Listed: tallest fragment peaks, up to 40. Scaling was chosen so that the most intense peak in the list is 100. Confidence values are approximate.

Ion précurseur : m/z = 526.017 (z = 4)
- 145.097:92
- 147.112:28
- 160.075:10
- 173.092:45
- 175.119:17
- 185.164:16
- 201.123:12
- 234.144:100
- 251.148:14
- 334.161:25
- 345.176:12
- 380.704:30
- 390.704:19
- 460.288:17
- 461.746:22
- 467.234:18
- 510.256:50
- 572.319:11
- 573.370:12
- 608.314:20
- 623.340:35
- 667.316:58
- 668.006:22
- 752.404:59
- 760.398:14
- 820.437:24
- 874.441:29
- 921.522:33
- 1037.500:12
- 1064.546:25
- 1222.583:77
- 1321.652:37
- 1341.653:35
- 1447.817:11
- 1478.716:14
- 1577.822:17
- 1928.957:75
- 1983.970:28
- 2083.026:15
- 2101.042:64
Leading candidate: TANKDHLVNAYNHLFESK, high, 99%
Modified residues: none | Calculated monoisotopic mass: 2100.0389 Da | Backbone bonds with an ion: 11 of 17 | Source protein: Peptidyl-prolyl cis-trans isomerase FKBP3 (Fkbp3, Q62446) | Taxon: Mus musculus | Precursor neutral mass: 2100.039 Da | Order taken from the database: T1-A2, N3-H6, N9-A10, F15-E16
Peak annotations: 147.112 = y1, 234.144 = y2, 510.256 = y4, 623.340 = y5, 760.398 = y6, 380.704 = y6 2+, 874.441 = y7, 1037.500 = y8, 1222.583 = y10, 1321.652 = y11, 1928.957 = y16, 173.092 = b2, 667.316 = b6, 334.161 = b6 2+, 390.704 = b7 2+, 1064.546 = b10, 1341.653 = b12, 1478.716 = b13, 345.176 = y3-H2O, 145.097 = a2, 2101.042 = parent, 251.148 = int HL

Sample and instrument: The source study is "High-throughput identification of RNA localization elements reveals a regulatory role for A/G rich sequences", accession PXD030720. Taxonomy: Mus musculus. Desthiobiotinylated in vitro transcribed RNA probes on streptavidin beads incubated with differentiated CAD or N2a cell lysate; eluates TCA-precipitated, microwave-assisted trypsin digestion; nanoAcquity UPLC with Q Exactive, HCD; MaxQuant label-free. Conditions of this sample: material: RNA pull-down eluate from differentiated neuronal cell lysate; extract: desthiobiotinylated RNA affinity purification. The proteins had been digested by trypsin. The data come from Q Exactive HF. The software merged each recognised isotope cluster into one peak at charge 1.